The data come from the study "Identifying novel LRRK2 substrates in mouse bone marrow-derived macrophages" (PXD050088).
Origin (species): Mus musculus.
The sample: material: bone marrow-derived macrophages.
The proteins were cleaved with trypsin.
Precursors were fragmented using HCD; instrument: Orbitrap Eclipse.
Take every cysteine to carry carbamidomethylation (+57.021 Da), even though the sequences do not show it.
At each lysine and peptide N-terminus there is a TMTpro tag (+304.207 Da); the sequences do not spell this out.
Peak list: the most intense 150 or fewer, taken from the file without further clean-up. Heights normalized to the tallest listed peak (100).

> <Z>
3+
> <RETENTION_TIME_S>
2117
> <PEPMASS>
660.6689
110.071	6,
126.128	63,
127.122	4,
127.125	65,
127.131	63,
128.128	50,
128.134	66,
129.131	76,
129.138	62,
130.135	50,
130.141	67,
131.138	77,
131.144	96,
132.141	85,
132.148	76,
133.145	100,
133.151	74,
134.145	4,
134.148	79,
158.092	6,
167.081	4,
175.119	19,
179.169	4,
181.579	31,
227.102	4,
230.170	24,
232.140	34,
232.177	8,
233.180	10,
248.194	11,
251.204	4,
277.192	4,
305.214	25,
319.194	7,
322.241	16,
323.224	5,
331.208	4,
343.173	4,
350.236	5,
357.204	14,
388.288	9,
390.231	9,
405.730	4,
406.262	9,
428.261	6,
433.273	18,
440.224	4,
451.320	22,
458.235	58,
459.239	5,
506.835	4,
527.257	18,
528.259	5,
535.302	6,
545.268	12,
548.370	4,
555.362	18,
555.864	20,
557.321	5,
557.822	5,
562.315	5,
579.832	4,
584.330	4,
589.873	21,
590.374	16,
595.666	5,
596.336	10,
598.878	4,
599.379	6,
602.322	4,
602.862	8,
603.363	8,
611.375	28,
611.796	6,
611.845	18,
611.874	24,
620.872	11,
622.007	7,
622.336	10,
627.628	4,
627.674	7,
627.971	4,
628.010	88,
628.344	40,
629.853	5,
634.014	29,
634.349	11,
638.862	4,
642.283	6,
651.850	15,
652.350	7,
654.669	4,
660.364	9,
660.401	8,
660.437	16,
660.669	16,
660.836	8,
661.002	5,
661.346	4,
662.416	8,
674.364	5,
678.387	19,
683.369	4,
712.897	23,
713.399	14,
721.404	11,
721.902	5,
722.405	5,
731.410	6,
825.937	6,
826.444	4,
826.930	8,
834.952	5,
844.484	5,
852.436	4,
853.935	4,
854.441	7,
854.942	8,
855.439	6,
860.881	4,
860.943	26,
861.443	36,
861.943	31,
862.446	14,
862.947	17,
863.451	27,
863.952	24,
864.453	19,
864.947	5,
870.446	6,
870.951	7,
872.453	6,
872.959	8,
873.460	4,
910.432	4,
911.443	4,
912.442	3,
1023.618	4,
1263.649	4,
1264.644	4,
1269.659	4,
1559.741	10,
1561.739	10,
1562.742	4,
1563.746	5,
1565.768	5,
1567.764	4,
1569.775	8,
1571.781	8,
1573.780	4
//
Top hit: TESVSKDS[Phospho]PEGR
Conf.: very strong
Competing matches: none in contention
Modifications: phosphorylation on S8
Calculated monoisotopic mass: 1978.9858 Da
Matched intensity: 62%
From protein: Structure-specific endonuclease subunit SLX4 (Slx4, Q6P1D7)
Residues: 971-982
Protein's organism: Mus musculus
Neutral mass: 1978.985 Da
Annotation: 126.128 = tag reporter, 127.122 = tag reporter, 127.125 = tag reporter, 127.131 = tag reporter, 128.128 = tag reporter, 128.134 = tag reporter, 129.131 = tag reporter, 129.138 = tag reporter, 130.135 = tag reporter, 130.141 = tag reporter, 131.138 = tag reporter, 131.144 = tag reporter, 132.141 = tag reporter, 132.148 = tag reporter, 133.145 = tag reporter, 133.151 = tag reporter, 134.145 = tag reporter, 134.148 = tag reporter, 158.092 = y_1-17, 175.119 = y_1, 232.140 = y_2, 305.214 = whole tag, 343.173 = y_3-18, 406.262 = b_1, 440.224 = y_4-18, 458.235 = y_4, 459.239 = y_4 13C, 527.257 = y_5-98, 528.259 = y_5-98 13C, 535.302 = b_2, 620.872 = b_6^2+, 622.336 = b_3, 628.010 = p-98^3+, 628.344 = p-98^3+ 13C, 642.283 = y_6-98, 654.669 = p-18^3+, 660.669 = p^3+, 661.002 = p^3+ 13C, 674.364 = y_10-98^2+, 678.387 = b_7^2+, 712.897 = b_8-98^2+, 713.399 = b_8-98^2+ 13C, 721.404 = b_4, 722.405 = b_4 13C, 825.937 = b_10-98^2+, 826.444 = b_10-98^2+ 13C